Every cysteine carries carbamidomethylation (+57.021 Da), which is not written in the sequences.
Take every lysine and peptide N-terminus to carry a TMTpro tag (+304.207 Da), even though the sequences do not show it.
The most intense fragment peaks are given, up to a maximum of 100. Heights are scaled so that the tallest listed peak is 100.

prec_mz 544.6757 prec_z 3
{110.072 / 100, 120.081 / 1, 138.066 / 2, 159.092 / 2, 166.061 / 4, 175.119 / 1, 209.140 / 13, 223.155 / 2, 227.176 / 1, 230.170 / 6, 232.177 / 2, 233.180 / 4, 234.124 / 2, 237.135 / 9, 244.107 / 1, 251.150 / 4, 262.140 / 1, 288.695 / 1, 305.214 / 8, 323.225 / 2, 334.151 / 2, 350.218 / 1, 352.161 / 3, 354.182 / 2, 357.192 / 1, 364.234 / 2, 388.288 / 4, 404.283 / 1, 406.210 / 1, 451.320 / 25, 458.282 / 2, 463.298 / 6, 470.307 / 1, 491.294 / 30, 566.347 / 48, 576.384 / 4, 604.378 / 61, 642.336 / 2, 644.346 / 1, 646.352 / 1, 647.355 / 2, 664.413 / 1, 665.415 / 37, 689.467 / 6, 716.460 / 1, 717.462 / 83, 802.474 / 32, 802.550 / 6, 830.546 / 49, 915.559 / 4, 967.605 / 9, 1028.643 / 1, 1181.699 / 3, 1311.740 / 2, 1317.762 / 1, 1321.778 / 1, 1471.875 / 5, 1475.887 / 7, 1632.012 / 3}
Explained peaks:
451.320 y1 +K
566.347 y2 +D
665.415 y3 +V
802.474 y4 +H
915.559 y5 +I
458.282 y5^2
1028.643 y6 +L
491.294 b1 +W
604.378 b2 +L
717.462 b3 +L
830.546 b4 +I
967.605 b5 +H
1181.699 b7 +VD
463.298 a1
576.384 a2
689.467 a3
802.550 a4
1632.012 parent
209.140 HV-CO internal
223.155 IH-CO internal
227.176 LL internal
237.135 HV internal
251.150 IH internal
350.218 IHV internal
352.161 HVD internal
364.234 LIH internal
110.072 imm. H
159.092 imm. W
305.214 intact tag
Candidate: WLLIHVDK (firm)
Modified residues: only the fixed ones
Precursor error: -0.2 ppm
Protein: Ubiquitin carboxyl-terminal hydrolase 47 (USP47, A0A9F2WHV4)
Protein's organism: Python bivittatus
Precursor neutral mass: 1631.005 Da

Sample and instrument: Organism(s): Python bivittatus. Experimental condition: material: heart ventricle tissue; mixed: pooled feeding timepoints (TMT multiplex). The proteins had been digested by trypsin. Data were collected on Q Exactive HF-X. Processing: isotope clusters collapsed and converted to charge 1; other peaks left as measured.